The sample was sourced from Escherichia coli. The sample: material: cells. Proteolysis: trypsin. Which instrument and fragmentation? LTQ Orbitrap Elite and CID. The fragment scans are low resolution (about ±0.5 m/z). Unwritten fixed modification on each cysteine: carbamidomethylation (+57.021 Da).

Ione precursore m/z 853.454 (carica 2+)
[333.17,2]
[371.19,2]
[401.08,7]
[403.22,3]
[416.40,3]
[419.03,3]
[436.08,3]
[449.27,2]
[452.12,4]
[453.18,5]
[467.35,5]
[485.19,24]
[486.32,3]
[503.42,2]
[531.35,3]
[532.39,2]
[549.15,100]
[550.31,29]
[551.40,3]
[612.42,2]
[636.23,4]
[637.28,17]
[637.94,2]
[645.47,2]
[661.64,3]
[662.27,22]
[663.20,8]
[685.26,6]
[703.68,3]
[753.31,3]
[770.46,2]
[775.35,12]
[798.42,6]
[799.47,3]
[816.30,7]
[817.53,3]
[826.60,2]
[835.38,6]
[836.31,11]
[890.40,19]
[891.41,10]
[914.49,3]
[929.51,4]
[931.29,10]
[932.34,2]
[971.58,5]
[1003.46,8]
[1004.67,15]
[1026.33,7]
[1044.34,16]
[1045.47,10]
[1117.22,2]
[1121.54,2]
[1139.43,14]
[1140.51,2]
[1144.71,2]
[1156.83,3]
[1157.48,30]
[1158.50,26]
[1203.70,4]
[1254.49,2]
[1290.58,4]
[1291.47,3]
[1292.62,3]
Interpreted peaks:
y_5 549.15
b_11 1157.48
y_5 iso1 550.31
b_11 iso1 1158.50
b_5-H2O 485.19
y_6 662.27
y_8 890.40
y_12-H2O++ or y_12-NH3++ 637.28
b_10 1044.34
b_11-H2O 1139.43
y_7 775.35
b_9 931.29
y_8 iso1 891.41
b_10 iso1 1045.47
y_9 1003.46
y_6 iso1 663.20
b_10-H2O 1026.33
b_8 816.30
b_7-H2O 685.26
y_11 1203.70
y_12 1290.58
y_4 452.12
b_5-H2O iso1 486.32
y_12 iso1 1291.47
b_11-H2O iso1 1140.51
b_12 1254.49
b_9 iso1 932.34
Plausible peptides:
1. TGAWSSLLDIIPSM[Oxidation]AK (confidence 99%)
PTMs: oxidation on M14 | Calculated monoisotopic mass: 1704.8757 Da | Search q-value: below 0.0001 | Source protein: Protein HemY (hemY, P0ACB9) | Position in protein: 200-215 | Precursor neutral mass: 1704.893 Da | Residues whose order the peaks leave open: T1-W4, S6-L7, S13-K16